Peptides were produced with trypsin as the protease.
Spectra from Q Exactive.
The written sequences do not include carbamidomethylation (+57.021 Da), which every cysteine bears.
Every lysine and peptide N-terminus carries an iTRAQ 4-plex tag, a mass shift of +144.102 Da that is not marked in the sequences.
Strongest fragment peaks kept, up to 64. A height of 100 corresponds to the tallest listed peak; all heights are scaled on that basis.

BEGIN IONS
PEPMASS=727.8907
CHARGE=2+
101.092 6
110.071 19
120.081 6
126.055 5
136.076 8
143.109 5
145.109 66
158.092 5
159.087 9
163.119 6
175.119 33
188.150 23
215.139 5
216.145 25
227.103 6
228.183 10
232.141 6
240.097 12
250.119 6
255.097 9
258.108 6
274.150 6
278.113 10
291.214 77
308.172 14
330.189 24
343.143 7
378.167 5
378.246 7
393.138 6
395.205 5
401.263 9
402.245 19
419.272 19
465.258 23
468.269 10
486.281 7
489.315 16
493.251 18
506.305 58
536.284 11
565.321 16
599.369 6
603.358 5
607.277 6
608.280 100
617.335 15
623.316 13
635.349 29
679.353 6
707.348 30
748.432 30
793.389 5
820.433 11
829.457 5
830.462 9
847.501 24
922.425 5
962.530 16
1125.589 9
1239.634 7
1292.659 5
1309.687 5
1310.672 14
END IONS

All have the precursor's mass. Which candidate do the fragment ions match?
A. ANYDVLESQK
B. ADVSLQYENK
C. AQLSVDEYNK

Option A.

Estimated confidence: 99%
Peaks accounted for: 136.076 (immonium Y), 145.109 (intact tag), 188.150 (a1), 216.145 (b1), 250.119 (internal NY-28), 278.113 (internal NY), 291.214 (y1), 330.189 (b2), 378.167 (internal YDV), 393.138 (internal NYD), 401.263 (y2-18), 402.245 (y2-17), 419.272 (y2), 465.258 (a3), 493.251 (b3), 506.305 (y3), 608.280 (b4), 617.335 (y4-18), 635.349 (y4), 679.353 (a5), 707.348 (b5), 748.432 (y5), 820.433 (b6), 847.501 (y6), 962.530 (y7), 1125.589 (y8), 1239.634 (y9)